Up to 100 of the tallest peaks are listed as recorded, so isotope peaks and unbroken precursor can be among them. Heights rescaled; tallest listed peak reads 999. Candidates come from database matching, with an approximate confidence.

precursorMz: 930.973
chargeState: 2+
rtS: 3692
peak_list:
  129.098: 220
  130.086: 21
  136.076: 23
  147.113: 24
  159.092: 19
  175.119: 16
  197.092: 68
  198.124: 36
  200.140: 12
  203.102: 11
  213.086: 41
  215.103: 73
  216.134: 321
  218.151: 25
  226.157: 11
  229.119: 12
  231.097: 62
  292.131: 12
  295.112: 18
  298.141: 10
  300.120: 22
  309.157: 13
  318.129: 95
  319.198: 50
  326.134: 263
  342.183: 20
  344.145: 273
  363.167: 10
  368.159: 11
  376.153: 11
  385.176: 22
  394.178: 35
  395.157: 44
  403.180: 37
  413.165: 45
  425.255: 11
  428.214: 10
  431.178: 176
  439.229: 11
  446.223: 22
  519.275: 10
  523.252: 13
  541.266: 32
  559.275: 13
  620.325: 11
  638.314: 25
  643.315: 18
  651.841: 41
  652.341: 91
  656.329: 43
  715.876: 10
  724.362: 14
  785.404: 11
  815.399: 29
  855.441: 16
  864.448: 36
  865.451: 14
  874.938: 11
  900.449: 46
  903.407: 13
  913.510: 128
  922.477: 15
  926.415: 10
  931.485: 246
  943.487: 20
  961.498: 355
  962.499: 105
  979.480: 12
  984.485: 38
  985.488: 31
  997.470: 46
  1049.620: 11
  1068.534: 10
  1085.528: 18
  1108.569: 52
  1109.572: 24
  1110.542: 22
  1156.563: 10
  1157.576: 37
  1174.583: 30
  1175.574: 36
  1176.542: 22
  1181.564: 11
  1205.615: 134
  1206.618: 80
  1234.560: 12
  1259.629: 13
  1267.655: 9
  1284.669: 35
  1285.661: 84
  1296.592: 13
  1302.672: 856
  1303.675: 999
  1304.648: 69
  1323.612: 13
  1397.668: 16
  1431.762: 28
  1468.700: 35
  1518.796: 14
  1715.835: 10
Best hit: [Acetyl]-ATESKPPFPPFTAETAK (firm)
PTMs: acetylation on the N-terminus
Chemical formula: C86H129N19O27
Explained intensity: 72%
Cleavages seen: 13 of 16
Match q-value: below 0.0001
Precursor neutral mass: 1859.931 Da
Order taken from the database: A1-T2, P10-F11, A13-E14
Peaks accounted for:
y1	147.113
y2	218.151
y3	319.198
y5	519.275
y6	620.325
y8	864.448
y9	961.498
y10	1108.569
y11	1205.615
y12	1302.672
y12 2+	651.841
b2	215.103
b3	344.145
b4	431.178
b5	559.275
b6	656.329
b8	900.449
y1-NH3	130.086
y2-H2O	200.140
y9-H2O	943.487
y12-H2O	1284.669
b2-H2O	197.092
b3-H2O	326.134
b4-H2O	413.165
b5-H2O	541.266
b6-H2O	638.314
b9-H2O	979.480
a4	403.180
int. SK-H2O	198.124
int. TE-CO	203.102
int. TE-H2O	213.086
int. SK	216.134
int. KP	226.157
int. TE	231.097
int. TES-H2O	300.120
int. TES	318.129
int. PPF	342.183
int. TESK	446.223
y8 isotope	865.451
y9 isotope	962.499
y10 isotope	1109.572
y11 isotope	1206.618
y12 isotope	1303.675

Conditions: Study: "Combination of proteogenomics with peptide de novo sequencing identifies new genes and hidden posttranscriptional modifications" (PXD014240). Organism: Sordaria macrospora. The sample: strain: R19027 (wild type); genotype: wild type; genome: PRJNA391581; material: mycelium; time: 7 days; medium: BMM liquid medium; method: trypsin digestion, pH 8. The enzyme used for digestion was trypsin.